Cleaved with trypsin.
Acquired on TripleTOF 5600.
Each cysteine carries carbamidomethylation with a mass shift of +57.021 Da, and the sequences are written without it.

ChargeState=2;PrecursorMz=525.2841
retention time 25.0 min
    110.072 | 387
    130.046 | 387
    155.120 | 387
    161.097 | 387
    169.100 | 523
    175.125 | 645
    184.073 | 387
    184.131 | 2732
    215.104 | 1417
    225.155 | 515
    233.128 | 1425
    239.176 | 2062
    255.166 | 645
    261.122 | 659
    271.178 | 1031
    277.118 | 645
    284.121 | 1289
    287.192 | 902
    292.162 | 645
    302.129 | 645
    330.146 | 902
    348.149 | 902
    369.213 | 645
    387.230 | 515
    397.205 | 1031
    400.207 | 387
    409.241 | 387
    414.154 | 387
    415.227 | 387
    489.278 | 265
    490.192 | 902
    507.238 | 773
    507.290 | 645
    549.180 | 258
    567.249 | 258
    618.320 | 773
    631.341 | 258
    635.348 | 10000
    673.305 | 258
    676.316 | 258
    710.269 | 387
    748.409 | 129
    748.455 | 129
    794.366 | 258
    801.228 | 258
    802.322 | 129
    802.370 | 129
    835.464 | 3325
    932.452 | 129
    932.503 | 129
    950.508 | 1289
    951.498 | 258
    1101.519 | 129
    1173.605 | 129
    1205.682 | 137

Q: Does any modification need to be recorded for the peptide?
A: No, none.

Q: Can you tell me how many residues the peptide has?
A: 9 residues.

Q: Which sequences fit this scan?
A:
1. VDSLPYSIR, probability 95%

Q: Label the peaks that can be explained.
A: {"b2": 215.104, "internal-PY-CO": 233.128, "internal-PY": 261.122, "y2-NH3": 271.178, "b3-H2O": 284.121, "b3": 302.129, "b4-H2O": 397.205, "y5-NH3": 618.320, "y5": 635.348, "y7": 835.464, "y8": 950.508}

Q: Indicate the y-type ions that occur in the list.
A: y5, y7 and y8.

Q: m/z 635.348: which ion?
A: You are looking at y5 at m/z 635.348, which corresponds to the last 5 residues (PYSIR), charge 1+.

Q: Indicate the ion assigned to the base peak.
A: At m/z 635.348: y5, corresponding to the last 5 residues (PYSIR), charge 1+.

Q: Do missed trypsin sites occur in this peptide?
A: No missed cleavages.